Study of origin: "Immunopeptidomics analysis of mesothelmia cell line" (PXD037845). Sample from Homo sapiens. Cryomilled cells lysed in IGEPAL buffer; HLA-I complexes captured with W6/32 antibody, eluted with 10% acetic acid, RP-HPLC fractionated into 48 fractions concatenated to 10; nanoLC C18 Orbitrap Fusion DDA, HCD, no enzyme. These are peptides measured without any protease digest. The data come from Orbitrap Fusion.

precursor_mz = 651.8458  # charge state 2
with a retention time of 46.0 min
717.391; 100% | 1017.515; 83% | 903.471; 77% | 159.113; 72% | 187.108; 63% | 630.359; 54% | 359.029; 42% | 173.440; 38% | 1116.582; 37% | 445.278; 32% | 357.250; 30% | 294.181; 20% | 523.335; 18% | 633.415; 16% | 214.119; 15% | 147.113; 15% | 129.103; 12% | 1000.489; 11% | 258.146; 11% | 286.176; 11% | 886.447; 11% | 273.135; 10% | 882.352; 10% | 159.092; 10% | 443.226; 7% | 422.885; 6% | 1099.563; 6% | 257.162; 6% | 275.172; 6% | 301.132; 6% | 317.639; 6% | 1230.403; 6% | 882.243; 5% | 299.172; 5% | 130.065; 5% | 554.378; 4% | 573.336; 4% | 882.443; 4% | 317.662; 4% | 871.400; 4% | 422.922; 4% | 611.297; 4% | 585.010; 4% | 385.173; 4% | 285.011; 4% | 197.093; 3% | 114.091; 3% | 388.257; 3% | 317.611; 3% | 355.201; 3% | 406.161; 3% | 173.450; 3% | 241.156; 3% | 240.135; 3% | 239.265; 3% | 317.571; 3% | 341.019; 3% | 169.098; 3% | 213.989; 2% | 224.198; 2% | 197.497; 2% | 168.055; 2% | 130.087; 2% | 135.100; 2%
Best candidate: SVVNWSGQGLQK
Conf.: very high, 99%
Competing matches: none in contention
Calculated mass: 1301.6728 Da | Precursor mass error: +3.3 ppm | Intensity explained: 70% | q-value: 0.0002 | Source protein: Centrosomal protein of 97 kDa (CEP97, Q8IW35) | Protein positions: 16-27 | Residues the ladder does not order: S1-V2
Peaks accounted for: 129.103 is y1-H2O | 130.087 is y1-NH3 | 147.113 is y1 | 159.092 is W immonium | 159.113 is a2 | 169.098 is b2-H2O | 187.108 is b2 | 214.119 is internal VN | 257.162 is y2-H2O | 258.146 is y2-NH3 | 273.135 is internal NW-CO | 275.172 is y2 | 286.176 is b3 | 299.172 is internal QGL | 301.132 is internal NW | 388.257 is y3 | 445.278 is y4 | 573.336 is y5 | 630.359 is y6 | 717.391 is y7 | 886.447 is y8-NH3 | 903.471 is y8 | 1000.489 is y9-NH3 | 1017.515 is y9 | 1099.563 is y10-NH3 | 1116.582 is y10